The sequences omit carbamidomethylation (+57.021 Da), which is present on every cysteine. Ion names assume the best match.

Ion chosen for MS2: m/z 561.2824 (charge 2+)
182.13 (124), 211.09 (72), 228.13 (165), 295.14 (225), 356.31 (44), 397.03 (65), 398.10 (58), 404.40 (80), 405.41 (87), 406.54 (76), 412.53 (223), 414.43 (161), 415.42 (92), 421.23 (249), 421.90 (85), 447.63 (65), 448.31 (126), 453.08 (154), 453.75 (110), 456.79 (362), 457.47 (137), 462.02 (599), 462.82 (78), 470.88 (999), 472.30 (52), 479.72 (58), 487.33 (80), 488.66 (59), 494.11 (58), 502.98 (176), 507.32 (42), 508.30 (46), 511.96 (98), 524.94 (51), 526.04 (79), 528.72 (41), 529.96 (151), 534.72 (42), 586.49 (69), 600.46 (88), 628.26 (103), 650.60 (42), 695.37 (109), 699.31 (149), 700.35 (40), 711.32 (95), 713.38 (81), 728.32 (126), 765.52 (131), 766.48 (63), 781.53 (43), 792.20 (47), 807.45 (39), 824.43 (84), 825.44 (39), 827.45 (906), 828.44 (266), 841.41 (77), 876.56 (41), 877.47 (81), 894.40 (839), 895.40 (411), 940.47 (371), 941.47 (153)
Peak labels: 470.88 = b8++, 827.45 = b7, 894.40 = y7, 895.40 = y7 isotope, 940.47 = b8, 828.44 = b7 isotope, 295.14 = y2, 228.13 = b2, 414.43 = b7++, 941.47 = b8 isotope, 699.31 = b6, 765.52 = y6, 182.13 = y1, 628.26 = b5, 511.96 = y8++, 211.09 = b2-NH3, 766.48 = y6 isotope, 472.30 = b4, 700.35 = b6 isotope
Hits:
1. VQEDRAQLY | near certain
Mods: none | Elemental formula: C48H76N14O17 | Share of listed intensity explained: 53% | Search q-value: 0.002 | Neutral mass: 1120.550 Da | Residues whose order the peaks leave open: none

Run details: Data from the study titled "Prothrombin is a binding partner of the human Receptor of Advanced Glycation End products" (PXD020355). Species of origin: Homo sapiens. Pull-down from human plasma with the RAGE ectodomain, SDS-PAGE, in-gel reduction/alkylation, sequential trypsin then chymotrypsin digestion; nanoLC on a C18 PepMap column, LTQ-Orbitrap XL, positive ESI, DDA with top-9 CID. Sample details: material: plasma; extract: pull-down eluate, SDS-PAGE gel band, trypsin and chymotrypsin in-gel digest; fraction: gel spot 35. The digestion used chymotrypsin. Ions fragmented via CID. Fragment masses are of low resolution, good to about 0.5 m/z.